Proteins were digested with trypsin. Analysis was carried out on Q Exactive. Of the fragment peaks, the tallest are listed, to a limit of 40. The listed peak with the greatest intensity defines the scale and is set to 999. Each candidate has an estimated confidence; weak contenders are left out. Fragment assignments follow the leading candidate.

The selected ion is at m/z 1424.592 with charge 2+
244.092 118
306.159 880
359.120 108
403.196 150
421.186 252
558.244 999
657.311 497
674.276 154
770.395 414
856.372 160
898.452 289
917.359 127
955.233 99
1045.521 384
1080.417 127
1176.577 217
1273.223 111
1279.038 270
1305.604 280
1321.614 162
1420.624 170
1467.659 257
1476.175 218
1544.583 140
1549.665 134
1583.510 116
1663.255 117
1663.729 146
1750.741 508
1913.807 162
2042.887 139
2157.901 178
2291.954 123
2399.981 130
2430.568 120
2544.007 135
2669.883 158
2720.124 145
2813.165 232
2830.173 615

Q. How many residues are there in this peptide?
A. It has 23 residues.

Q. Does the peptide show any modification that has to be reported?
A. No, nothing to report.

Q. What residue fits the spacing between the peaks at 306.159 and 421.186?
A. The step is 115.027; aspartate (D) has residue mass 115.027 and matches it.

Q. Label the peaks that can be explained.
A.
m/z 306.159: y2 +MR
m/z 421.186: y3 +D
m/z 558.244: y4 +H
m/z 657.311: y5 +V
m/z 770.395: y6 +L
m/z 898.452: y7 +Q
m/z 1045.521: y8 +F
m/z 1305.604: y10 +EM
m/z 1420.624: y11 +D
m/z 1549.665: y12 +E
m/z 1750.741: y14 +SN
m/z 1913.807: y15 +Y
m/z 2399.981: y19
m/z 674.276: b6-18
m/z 917.359: b8-18
m/z 1080.417: b9-18
m/z 244.092: internal NE
m/z 359.120: internal NED

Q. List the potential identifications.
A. EYGVNEDQYSNEDEMFQLVHDMR
Assignment confidence: 99%

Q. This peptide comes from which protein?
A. Fructose-bisphosphate aldolase class 1 (fda, P67472), residues 32 to 54.

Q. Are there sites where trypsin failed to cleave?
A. None.

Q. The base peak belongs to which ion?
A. The peak at m/z 558.244 belongs to y4, i.e. the last 4 residues (HDMR), charge 1+.